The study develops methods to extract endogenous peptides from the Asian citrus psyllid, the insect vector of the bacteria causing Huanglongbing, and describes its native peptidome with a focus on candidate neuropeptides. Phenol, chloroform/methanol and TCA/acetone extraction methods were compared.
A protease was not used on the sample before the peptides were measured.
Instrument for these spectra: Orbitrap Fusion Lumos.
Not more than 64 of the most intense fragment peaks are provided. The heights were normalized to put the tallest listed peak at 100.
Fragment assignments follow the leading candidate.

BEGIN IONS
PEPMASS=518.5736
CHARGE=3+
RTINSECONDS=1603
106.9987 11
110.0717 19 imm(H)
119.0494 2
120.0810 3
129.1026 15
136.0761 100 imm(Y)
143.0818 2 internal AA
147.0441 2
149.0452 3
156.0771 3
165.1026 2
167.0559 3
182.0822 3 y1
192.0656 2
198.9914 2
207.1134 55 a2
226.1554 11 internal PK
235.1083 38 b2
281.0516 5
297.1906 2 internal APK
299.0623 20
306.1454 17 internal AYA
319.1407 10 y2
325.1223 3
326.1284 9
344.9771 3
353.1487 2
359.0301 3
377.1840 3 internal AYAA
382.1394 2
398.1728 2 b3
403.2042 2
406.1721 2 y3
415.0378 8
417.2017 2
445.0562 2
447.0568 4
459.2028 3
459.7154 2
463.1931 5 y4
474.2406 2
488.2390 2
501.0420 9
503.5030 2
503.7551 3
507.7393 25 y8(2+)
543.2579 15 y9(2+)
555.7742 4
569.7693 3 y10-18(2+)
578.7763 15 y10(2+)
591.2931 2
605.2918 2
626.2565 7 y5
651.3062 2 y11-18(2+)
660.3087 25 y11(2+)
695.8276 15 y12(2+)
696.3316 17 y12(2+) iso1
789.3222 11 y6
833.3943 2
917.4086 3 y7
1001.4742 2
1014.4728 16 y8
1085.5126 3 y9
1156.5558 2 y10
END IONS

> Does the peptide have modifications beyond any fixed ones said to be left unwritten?
No.

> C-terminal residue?
Tyrosine, written Y.

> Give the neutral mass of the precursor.
1552.699 Da, calculated as (m/z − 1.00728) × 3.

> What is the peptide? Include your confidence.
YAYAAPKYYGSHY
Chance of being right: 99%

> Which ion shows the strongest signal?
The peak at m/z 136.0761 belongs to imm(Y), i.e. the immonium ion of tyrosine.